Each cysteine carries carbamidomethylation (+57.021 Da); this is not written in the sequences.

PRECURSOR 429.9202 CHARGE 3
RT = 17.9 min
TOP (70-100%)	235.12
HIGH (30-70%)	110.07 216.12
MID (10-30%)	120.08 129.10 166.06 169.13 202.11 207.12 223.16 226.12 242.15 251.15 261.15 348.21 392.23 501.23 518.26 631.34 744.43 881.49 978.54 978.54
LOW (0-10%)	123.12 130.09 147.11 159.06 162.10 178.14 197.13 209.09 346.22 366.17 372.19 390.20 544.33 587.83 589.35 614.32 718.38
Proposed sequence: LPVPHIIQENK
Confidence in the match: firm
PTMs: none; Matched intensity: 41%; Bond coverage: 9 of 10; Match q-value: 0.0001; Measured neutral mass: 1286.739 Da; Residues the ladder does not order: P2-V3
Ion assignments:
- Imm-H, 110.07
- y1-H2O, 129.10
- y1-NH3, 130.09
- y1, 147.11
- y2, 261.15
- int. PHI, 348.21
- y3-H2O, 372.19
- y3, 390.20
- y4-NH3, 501.23
- y4, 518.26
- b5, 544.33
- y10++, 587.83
- int. PHIIQ, 589.35
- y5-NH3, 614.32
- y5, 631.34
- y6, 744.43
- y7, 881.49
- y8, 978.54

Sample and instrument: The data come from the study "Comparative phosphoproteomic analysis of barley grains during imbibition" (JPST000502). Conditions of this sample: organism: Hordeum vulgare; strain: Golden Promise; material: embryo; extract: phosphopeptide enrichment (HAMMOC, titania). Digestion was done with trypsin. The instrument used was TripleTOF 5600.